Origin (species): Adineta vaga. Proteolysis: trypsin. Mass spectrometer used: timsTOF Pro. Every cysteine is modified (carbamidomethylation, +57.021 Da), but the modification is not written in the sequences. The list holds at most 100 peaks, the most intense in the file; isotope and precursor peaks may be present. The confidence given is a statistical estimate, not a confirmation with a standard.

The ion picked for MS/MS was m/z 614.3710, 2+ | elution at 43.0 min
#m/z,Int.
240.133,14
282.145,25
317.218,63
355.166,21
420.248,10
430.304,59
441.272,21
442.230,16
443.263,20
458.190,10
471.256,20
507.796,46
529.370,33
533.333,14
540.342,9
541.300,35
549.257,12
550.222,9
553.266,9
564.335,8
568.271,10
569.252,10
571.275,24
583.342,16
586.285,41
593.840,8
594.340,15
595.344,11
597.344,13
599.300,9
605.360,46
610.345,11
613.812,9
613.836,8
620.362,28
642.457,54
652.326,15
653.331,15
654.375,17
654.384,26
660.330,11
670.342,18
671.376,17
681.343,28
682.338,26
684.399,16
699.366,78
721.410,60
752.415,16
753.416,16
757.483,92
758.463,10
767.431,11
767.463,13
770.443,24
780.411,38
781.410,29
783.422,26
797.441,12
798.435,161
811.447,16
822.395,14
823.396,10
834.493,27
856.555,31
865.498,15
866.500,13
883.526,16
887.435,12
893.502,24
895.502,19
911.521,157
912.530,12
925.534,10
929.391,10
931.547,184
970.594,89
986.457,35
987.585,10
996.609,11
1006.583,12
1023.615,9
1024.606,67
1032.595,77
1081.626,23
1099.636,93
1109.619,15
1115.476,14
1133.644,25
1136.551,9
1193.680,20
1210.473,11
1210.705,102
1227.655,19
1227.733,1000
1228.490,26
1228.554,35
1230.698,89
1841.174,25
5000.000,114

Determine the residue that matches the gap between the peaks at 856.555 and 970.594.
Measured gap 114.039 versus residue mass 114.043: a match to asparagine (N).

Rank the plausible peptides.
KENVDLVLLGK
Match confidence: confident

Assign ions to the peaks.
317.218 → y3 +LGK
430.304 → y4 +L
529.370 → y5 +V
642.457 → y6 +L
757.483 → y7 +D
856.555 → y8 +V
970.594 → y9 +N
1099.636 → y10 +E
471.256 → b4
586.285 → b5 +D
699.366 → b6 +L
798.435 → b7 +V
911.521 → b8 +L
1024.606 → b9 +L
1081.626 → b10 +G
240.133 → b2-H2O
355.166 → b3-NH3
568.271 → b5-H2O
569.252 → b5-NH3
682.338 → b6-NH3
893.502 → b8-H2O
443.263 → a4
671.376 → a6
770.443 → a7
883.526 → a8
996.609 → a9
605.360 → precursor-H2O²⁺
1227.733 → precursor
441.272 → int. DLVL
442.230 → int. NVDL
458.190 → int. ENVD
912.530 → b8+i

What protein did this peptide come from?
Electron transfer flavoprotein subunit beta (EDS130_LOCUS31562, A0A815ETC2, Adineta ricciae), residues 113 to 123; the same sequence is also encoded elsewhere (other genes: 5).